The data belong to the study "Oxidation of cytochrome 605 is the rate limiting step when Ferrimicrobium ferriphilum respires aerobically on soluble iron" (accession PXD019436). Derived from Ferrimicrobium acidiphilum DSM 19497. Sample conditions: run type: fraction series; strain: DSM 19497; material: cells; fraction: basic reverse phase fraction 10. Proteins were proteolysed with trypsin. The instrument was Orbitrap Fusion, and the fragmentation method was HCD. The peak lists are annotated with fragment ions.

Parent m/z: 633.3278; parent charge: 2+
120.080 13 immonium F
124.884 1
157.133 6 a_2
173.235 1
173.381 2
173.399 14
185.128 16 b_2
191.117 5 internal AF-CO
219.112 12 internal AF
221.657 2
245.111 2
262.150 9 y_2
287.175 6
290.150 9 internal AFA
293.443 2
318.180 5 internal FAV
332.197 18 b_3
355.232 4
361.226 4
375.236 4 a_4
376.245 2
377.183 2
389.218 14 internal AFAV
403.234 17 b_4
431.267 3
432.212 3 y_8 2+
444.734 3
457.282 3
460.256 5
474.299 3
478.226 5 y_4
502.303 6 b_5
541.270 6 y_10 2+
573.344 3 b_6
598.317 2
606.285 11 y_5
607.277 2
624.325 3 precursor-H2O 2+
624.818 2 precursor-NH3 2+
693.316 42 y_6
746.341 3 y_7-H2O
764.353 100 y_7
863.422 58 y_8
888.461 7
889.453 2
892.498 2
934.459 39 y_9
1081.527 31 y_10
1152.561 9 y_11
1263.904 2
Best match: IAFAVASQTDSR
Estimated probability: 99%
Modifications: none | Formula: C54H88N16O19 | Error: -0.1 ppm | Matched intensity: 85% | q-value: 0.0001 | Protein's organism: Ferrimicrobium acidiphilum | Neutral mass: 1264.641 Da | Stretches of unproven order: T9-D10, S11-R12